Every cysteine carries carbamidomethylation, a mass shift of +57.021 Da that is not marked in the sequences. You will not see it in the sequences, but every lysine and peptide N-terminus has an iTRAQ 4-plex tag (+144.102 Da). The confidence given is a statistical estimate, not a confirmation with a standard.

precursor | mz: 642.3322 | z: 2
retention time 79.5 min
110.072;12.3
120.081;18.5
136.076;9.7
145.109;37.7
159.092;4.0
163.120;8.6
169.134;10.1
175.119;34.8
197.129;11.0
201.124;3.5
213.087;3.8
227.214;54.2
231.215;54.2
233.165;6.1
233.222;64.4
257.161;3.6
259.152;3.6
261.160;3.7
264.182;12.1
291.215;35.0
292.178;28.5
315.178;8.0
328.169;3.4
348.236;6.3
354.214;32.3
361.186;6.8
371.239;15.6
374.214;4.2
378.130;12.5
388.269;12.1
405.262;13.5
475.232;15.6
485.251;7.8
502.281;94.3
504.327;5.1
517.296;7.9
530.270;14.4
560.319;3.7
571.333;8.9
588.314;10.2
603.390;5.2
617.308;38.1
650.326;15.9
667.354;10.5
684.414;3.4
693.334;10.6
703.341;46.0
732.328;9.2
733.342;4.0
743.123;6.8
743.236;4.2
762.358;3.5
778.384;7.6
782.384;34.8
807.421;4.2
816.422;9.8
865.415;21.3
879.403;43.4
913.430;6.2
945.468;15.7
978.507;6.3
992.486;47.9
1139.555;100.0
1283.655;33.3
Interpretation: FIFDDMPVR, 99%
Monoisotopic mass: 1282.6502 Da; Precursor mass error: -0.3 ppm; Share of listed intensity explained: 45%; Order not shown by the fragments: P7-V8
Matched peaks:
ion	m/z
imm. F	120.081
tag ion	145.109
y1	175.119
y2-NH3	257.161
a1	264.182
b1	292.178
int. MPV	328.169
y3-NH3	354.214
y3	371.239
int. FDD	378.130
b2	405.262
y4-NH3	485.251
y4	502.281
y5	617.308
b4	667.354
y6	732.328
b5	782.384
y7	879.403
b6	913.430
y8	992.486
prec	1283.655

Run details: Sample source (organism): Neisseria gonorrhoeae. Sample conditions: material: cells; medium: GC agar; time: 20 h growth; extract: whole-cell lysate, tryptic peptides; itraq channels: reference strain ATCC 49226 (114) and three cephalosporin-resistant clinical isolates (115, 116, 117). The enzyme used for digestion was trypsin. The instrument in this experiment was Q Exactive.